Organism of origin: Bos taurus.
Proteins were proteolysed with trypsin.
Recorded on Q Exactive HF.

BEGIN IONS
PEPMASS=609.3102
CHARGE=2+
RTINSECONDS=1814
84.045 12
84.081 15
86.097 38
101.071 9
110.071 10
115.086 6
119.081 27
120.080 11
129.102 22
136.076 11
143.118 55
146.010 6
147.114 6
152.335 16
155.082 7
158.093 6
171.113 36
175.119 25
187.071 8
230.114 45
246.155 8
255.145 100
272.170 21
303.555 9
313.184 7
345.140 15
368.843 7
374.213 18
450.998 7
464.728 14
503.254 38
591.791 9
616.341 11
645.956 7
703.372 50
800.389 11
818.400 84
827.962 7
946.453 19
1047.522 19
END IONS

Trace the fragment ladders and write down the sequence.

The precursor m/z of 609.3102 at charge 2+ translates to a neutral mass of 1216.606 Da.

y ions, from the C-terminus, starting at water plus a proton (19.018):
y1 175.119: +156.101 = R
y2 246.155: +71.036 = A
y3 374.213: +128.058 = Q
y4 503.254: +129.041 = E
y5 616.341: +113.087 = L/I
y6 703.372: +87.031 = S
y7 818.400: +115.028 = D
y8 946.453: +128.053 = Q
From the final y ion to the whole peptide (MH+): 271.16 = unidentified residues

Putting the steps together: [271.16]QDSLEQAR. This is not a full sequence. L stands for leucine or isoleucine, which have the same mass.

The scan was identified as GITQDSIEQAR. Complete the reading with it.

271.16 = GIT (calculated 271.153)
The peptide's calculated mass is 1216.605 Da.

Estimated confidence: 0.99
Ion assignments: 175.119 (y1), 246.155 (y2), 374.213 (y3), 503.254 (y4), 616.341 (y5), 703.372 (y6), 818.400 (y7), 946.453 (y8), 171.113 (b2), 158.093 (y1-NH3), 800.389 (y7-H2O), 464.728 (y8-H2O++), 143.118 (a2), 230.114 (internal-TQ), 345.140 (internal-TQD), 84.045 (immonium E-H2O), 86.097 (immonium L/I), 101.071 (immonium Q)